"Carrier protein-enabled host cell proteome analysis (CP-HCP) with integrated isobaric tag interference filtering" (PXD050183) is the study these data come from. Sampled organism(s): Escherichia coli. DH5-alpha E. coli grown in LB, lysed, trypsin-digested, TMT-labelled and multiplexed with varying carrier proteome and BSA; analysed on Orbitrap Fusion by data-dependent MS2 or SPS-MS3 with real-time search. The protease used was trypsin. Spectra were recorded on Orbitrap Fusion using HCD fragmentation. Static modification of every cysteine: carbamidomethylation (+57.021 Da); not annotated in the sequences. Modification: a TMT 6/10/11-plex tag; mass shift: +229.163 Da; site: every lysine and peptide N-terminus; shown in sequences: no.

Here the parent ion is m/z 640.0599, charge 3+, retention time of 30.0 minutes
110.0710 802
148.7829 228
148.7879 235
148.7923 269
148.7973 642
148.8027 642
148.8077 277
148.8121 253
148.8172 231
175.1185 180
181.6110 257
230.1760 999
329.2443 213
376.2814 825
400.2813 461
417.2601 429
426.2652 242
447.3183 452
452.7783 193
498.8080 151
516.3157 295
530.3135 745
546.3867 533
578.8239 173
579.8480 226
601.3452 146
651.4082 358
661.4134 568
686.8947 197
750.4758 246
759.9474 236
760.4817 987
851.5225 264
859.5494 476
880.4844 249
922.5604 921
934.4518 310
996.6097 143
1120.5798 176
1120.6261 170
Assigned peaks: 110.07: imm. H, 329.24: b1, 376.28: y1, 400.28: b2, 447.32: y2, 498.81: y7++, 530.31: b9++, 546.39: y3, 579.85: b10++, 651.41: b5, 661.41: y4, 686.89: b12++, 750.48: b6, 759.95: y13++, 760.48: y5, 851.52: b7, 859.55: y6, 922.56: b8, 996.61: y7
Rank 1: VAPPGVTAHVVDVAK
Estimated probability: 0.99
Modified residues: only the fixed ones; Chemical formula: C82[13C]8H150N20[15N]2O23; Error: +6.5 ppm; Intensity explained: 57%; Backbone bonds with an ion: 12 of 14; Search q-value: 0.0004; Species: Escherichia coli; Measured neutral mass: 1917.158 Da; Stretches of unproven order: P3-G5